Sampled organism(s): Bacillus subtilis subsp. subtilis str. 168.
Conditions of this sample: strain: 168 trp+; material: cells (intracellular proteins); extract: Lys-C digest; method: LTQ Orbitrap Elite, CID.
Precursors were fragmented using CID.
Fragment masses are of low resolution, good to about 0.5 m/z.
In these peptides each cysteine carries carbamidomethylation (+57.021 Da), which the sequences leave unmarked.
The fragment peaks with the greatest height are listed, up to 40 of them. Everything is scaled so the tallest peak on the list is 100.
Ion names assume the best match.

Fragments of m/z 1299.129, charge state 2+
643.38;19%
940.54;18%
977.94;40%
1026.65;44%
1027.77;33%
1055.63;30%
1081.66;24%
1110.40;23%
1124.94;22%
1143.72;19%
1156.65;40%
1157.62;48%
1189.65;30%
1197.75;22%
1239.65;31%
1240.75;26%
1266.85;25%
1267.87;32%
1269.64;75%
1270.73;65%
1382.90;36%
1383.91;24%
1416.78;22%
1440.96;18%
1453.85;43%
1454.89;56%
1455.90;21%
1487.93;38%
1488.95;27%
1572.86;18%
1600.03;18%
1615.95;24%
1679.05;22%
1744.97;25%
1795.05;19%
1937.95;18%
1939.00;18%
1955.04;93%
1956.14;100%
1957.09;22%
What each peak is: 643.38 = b6+ | 977.94 = y17++ | 1026.65 = y9+ | 1027.77 = y9+ iso1 | 1189.65 = y10+ | 1266.85 = a12+ | 1416.78 = y12+ | 1487.93 = y13+ | 1488.95 = y13+ iso1 | 1615.95 = y14+ | 1744.97 = y15+ | 1955.04 = y17+ | 1956.14 = y17+ iso1
First choice: LEEGDVPLEQAINYFQEGM(ox)ALSK
Match probability: 0.90
Lower-ranked matches: -
PTMs: oxidation on M19
Calculated mass: 2596.2367 Da
Cleavages seen: 7 of 22
Neutral mass: 2596.243 Da